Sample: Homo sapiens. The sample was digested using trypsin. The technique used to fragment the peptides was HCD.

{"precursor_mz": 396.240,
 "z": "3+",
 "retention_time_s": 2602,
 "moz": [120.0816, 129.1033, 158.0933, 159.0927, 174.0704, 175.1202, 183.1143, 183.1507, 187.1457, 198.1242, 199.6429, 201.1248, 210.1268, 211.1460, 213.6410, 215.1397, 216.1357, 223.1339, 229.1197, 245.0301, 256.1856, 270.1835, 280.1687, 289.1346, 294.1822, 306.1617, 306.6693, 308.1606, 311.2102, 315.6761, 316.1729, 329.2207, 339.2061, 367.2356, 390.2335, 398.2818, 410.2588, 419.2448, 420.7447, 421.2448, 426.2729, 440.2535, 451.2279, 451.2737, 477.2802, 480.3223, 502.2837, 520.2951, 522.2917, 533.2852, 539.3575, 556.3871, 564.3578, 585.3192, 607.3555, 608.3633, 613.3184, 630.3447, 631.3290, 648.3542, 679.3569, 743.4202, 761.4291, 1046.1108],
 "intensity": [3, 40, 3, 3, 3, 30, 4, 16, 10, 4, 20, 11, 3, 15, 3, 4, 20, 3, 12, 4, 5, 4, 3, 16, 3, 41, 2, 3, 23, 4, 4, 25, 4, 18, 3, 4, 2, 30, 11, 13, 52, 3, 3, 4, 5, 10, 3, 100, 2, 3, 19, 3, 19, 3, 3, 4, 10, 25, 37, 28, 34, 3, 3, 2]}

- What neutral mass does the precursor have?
  1185.698 Da, the result of (m/z minus 1.00728) times 3.

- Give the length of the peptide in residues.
  Peptide length = 10 residues.

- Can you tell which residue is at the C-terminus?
  Arginine (R).

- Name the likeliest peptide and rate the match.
  SKLPLQTIMR
P(correct): 99%

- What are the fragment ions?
  y1-NH3 at 158.0933 | y1 at 175.1202 | int. LP-CO at 183.1507 | int. TI-CO at 187.1457 | b2-H2O at 198.1242 | y3 2+ at 210.1268 | int. LP at 211.1460 | b4 2+ at 213.6410 | int. TI at 215.1397 | b2 at 216.1357 | b5 2+ at 270.1835 | y2-NH3 at 289.1346 | y2 at 306.1617 | b3-H2O at 311.2102 | y5-H2O 2+ at 315.6761 | b3 at 329.2207 | int. PLQ at 339.2061 | p-H2O 3+ at 390.2335 | a4 at 398.2818 | y3 at 419.2448 | y7-H2O 2+ at 420.7447 | b4 at 426.2729 | int. PLQT at 440.2535 | y4-H2O at 502.2837 | y4 at 520.2951 | b5 at 539.3575 | y5-H2O at 630.3447 | y5-NH3 at 631.3290 | y5 at 648.3542